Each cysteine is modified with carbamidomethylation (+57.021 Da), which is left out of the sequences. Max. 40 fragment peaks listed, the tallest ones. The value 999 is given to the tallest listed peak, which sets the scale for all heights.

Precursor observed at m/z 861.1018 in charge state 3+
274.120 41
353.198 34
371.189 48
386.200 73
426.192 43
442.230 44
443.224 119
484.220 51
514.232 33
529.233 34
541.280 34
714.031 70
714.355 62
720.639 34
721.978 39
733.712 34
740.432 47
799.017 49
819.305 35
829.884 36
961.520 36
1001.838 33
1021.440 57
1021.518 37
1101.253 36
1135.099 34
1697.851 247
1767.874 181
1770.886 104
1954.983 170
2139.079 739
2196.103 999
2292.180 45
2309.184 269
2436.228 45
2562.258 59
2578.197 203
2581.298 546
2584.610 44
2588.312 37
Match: SGQLGPSSVAPSFRPEDELEHLTK
Chance of being right: 90%
Runners-up: none in contention
Monoisotopic mass: 2580.2820 Da; Explained intensity: 66%; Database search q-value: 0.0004; Source protein: Lipoma-preferred partner (LPP, Q93052); Location: 375-398; Protein's organism: Homo sapiens; Neutral mass: 2580.284 Da; Cleavage: one end was not made by the enzyme; Order not shown by the fragments: S1-Q3, S7-A10, P11-E18, L19-K24
Matched peaks: 2196.103 is y20; 2139.079 is y19; 2581.298 is parent; 2309.184 is y21; 1697.851 is y14; 443.224 is b5; 386.200 is b4; 714.355 is int. PSFRPE; 740.432 is y6; 2292.180 is y21-17; 442.230 is int. PSSVA; 1021.518 is y18^2

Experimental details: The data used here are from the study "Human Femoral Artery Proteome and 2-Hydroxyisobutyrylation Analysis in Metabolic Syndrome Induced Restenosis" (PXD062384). The sample was prepared from Homo sapiens. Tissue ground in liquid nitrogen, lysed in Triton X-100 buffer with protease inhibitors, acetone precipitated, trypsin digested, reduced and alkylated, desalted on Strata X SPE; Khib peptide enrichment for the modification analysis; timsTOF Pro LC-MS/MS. The proteins underwent trypsin digestion. Acquired on timsTOF Pro. Where isotope peaks gave a fragment's charge, it was converted to its singly charged m/z.